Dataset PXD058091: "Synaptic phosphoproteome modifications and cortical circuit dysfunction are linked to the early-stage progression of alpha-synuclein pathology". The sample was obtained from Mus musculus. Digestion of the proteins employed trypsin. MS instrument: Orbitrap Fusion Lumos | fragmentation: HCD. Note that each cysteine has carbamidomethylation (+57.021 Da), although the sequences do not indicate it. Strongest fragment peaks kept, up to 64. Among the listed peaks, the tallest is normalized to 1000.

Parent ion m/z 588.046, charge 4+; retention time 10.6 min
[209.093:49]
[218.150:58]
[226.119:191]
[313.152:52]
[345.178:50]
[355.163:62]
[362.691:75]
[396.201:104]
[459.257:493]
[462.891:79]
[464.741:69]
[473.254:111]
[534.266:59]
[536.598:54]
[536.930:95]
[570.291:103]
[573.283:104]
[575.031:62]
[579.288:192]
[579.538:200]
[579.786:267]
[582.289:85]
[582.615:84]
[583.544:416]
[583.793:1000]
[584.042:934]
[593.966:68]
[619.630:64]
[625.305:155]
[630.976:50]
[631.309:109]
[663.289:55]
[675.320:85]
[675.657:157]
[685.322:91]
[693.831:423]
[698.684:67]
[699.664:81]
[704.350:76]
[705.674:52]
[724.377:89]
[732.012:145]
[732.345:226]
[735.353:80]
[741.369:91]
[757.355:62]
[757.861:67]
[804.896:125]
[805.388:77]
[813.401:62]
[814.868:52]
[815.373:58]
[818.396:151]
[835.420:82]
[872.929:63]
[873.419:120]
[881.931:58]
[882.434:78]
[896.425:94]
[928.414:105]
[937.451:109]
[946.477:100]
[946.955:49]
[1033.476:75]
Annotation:
* 218.150 = y2
* 226.119 = int PQ
* 313.152 = int PGSA
* 345.178 = y4-NH3
* 362.691 = y7++
* 396.201 = b3-NH3
* 459.257 = y5
* 462.891 = y13+++
* 473.254 = b9-H2O++
* 570.291 = y6-NH3
* 583.544 = precursor-H2O++++
* 583.793 = precursor-NH3++++
* 584.042 = precursor-NH3++++ isotope
* 630.976 = b17+++
* 631.309 = b17+++ isotope
* 663.289 = int PQQHGD
* 685.322 = y13-NH3++
* 693.831 = y13++
* 704.350 = b7-NH3
* 724.377 = y7
* 813.401 = b15++
* 818.396 = b8-NH3
* 835.420 = b8
* 872.929 = b16-H2O++
* 873.419 = b16-NH3++
* 881.931 = b16++
* 882.434 = b16++ isotope
* 896.425 = y9
* 937.451 = b17-NH3++
* 1033.476 = y10
Possible sequences:
1. QQRPPGGNKPQQHGDHQPGSAK | 90%
Chemical formula: C97H153N37O32; Calculated monoisotopic mass: 2348.1482 Da; Matched intensity: 62%; From protein: CBP80/20-dependent translation initiation factor (Ctif, Q6PEE2); Position in protein: 197-218; Protein's organism: Mus musculus; Order taken from the database: Q1-N8, P10-Q12, G14-D15, P18-S20, A21-K22